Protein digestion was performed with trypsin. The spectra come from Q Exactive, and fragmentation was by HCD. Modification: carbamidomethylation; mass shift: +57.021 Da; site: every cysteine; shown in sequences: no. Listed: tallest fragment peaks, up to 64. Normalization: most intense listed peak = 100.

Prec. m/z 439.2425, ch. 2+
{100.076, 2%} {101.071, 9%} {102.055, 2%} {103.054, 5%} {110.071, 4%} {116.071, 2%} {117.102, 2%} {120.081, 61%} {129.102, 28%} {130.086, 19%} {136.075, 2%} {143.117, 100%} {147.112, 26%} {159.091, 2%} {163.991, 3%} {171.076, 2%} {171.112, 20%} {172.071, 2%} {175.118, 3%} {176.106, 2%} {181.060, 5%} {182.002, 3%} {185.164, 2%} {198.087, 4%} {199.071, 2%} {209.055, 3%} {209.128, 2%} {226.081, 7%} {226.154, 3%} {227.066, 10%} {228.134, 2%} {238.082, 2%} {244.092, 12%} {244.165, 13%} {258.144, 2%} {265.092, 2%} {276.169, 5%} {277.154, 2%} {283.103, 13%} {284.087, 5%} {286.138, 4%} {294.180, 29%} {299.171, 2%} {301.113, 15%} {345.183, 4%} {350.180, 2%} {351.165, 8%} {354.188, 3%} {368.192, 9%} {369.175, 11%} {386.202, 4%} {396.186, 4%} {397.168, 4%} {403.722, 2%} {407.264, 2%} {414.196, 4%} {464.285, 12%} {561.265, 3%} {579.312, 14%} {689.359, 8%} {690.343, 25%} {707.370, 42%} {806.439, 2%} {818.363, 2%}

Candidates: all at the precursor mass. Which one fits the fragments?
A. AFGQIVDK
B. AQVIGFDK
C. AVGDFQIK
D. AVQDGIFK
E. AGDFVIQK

Candidate D: AVQDGIFK. Tally of matched b and y ions: 3 for A, 5 for B, 7 for C, 12 for D and 5 for E.

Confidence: 0.99
Peaks accounted for: {"147.112": "y1", "294.180": "y2", "407.264": "y3", "464.285": "y4", "579.312": "y5", "707.370": "y6", "354.188": "y6²⁺", "806.439": "y7", "403.722": "y7²⁺", "171.112": "b2", "299.171": "b3", "414.196": "b4", "129.102": "y1-H2O", "130.086": "y1-NH3", "276.169": "y2-H2O", "277.154": "y2-NH3", "689.359": "y6-H2O", "690.343": "y6-NH3", "345.183": "y6-H2O²⁺", "396.186": "b4-H2O", "397.168": "b4-NH3", "143.117": "a2", "386.202": "a4", "228.134": "int. VQ", "244.092": "int. QD", "286.138": "int. DGI", "301.113": "int. QDG", "101.071": "imm. Q", "120.081": "imm. F"}